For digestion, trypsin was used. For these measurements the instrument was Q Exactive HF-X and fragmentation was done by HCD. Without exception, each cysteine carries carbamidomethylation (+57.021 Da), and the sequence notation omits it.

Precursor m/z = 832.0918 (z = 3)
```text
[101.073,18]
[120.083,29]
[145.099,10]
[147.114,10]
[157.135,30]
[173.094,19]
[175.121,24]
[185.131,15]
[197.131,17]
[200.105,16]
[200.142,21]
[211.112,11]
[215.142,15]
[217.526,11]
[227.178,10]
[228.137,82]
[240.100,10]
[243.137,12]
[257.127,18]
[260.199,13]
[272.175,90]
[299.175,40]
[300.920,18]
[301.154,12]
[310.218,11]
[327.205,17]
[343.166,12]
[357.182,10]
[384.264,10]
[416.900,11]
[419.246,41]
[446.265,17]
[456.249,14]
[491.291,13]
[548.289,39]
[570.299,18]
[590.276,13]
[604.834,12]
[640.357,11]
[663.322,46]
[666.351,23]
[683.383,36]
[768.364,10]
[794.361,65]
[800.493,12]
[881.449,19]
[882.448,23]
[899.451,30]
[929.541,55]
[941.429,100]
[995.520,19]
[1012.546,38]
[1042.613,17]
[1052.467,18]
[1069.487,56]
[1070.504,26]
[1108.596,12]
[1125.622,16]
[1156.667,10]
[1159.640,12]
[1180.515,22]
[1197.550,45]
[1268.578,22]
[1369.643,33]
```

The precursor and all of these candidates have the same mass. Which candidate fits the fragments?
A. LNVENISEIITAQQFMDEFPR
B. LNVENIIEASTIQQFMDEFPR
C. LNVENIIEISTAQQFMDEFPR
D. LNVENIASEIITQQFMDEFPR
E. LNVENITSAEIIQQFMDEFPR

Option: A; peptide: LNVENISEIITAQQFMDEFPR.

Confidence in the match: firm
Fragment assignments: 101.07 is immonium Q, 120.08 is immonium F, 145.10 is internal TA-CO, 173.09 is internal TA, 175.12 is y1, 197.13 is internal IT-H2O, 200.11 is internal AQ, 200.14 is a2, 211.11 is b2-NH3, 215.14 is internal IT, 227.18 is internal II, 228.14 is b2, 243.14 is internal EI, 257.13 is internal QQ, 272.18 is y2, 301.15 is internal TAQ, 327.21 is b3, 343.17 is internal NVE, 357.18 is internal ENI, 419.25 is y3, 456.25 is b4, 548.29 is y4, 570.30 is b5, 590.28 is y9-H2O 2+, 663.32 is y5, 666.35 is b6-NH3, 683.38 is b6, 794.36 is y6, 881.45 is b8-H2O, 899.45 is b8, 941.43 is y7, 995.52 is b9-NH3, 1012.55 is b9, 1052.47 is y8-NH3, 1069.49 is y8, 1108.60 is b10-NH3, 1125.62 is b10, 1180.52 is y9-NH3, 1197.55 is y9, 1268.58 is y10, 1369.64 is y11